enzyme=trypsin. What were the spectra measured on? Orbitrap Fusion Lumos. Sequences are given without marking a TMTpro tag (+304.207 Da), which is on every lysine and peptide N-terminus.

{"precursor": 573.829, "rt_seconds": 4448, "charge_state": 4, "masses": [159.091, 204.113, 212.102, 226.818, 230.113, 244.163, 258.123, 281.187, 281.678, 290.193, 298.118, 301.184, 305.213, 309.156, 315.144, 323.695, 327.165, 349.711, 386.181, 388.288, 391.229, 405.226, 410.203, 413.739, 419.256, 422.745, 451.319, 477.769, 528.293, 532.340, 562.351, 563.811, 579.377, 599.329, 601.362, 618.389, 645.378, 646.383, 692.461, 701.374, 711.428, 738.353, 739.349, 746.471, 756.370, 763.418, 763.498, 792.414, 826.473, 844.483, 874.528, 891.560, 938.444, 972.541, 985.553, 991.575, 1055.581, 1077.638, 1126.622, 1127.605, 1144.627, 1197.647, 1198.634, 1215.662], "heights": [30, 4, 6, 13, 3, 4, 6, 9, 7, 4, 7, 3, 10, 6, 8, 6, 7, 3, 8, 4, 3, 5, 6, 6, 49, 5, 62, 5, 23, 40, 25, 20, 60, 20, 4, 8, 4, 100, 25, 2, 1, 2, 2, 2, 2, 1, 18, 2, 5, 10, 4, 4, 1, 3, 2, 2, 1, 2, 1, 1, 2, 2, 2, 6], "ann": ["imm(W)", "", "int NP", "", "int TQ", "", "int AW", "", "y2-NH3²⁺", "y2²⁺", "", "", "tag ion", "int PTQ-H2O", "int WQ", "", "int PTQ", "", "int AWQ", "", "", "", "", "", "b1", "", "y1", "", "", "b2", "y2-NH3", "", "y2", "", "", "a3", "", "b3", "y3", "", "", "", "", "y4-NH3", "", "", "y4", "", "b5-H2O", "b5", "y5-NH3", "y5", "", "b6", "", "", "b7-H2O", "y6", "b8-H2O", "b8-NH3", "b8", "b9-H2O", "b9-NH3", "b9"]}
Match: NINPTQTAAWQALQK
Confidence: 99%
Could also be: none in contention
PTMs: only the fixed ones
Bond coverage: 12 of 14
Order taken from the database: P4-T5, T7-A8